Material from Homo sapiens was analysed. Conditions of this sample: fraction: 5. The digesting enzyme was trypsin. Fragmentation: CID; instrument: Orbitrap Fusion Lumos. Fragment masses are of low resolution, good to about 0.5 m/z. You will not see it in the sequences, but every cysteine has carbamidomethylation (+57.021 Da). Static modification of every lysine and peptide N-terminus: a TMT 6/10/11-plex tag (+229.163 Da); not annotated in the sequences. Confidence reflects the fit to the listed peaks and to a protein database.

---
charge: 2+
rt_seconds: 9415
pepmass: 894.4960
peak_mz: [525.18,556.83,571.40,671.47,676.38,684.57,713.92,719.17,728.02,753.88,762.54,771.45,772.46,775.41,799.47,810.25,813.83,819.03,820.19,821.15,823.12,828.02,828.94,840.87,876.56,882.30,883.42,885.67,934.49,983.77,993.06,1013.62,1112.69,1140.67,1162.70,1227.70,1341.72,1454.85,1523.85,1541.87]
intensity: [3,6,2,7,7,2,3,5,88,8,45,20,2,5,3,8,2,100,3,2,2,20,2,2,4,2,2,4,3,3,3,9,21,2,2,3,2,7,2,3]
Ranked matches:
* VLELDTLVDNLSID, good
Molecular formula: C76[13C]4H135N16[15N]O28
Precursor error: +0.4 ppm
Share of listed intensity explained: 22%
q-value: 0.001
Precursor neutral mass: 1786.977 Da
Specificity: one end was not made by the enzyme
Stretches of unproven order: V1-E3, T6-L7, I13-D14
Ion assignments:
571.40  b3
676.38  y6
684.57  b4
771.45  a5
775.41  y7
799.47  b5
885.67  parent-H2O(2+)
1013.62  b7
1112.69  b8
1227.70  b9
1341.72  b10
1454.85  b11
1523.85  b12-H2O
1541.87  b12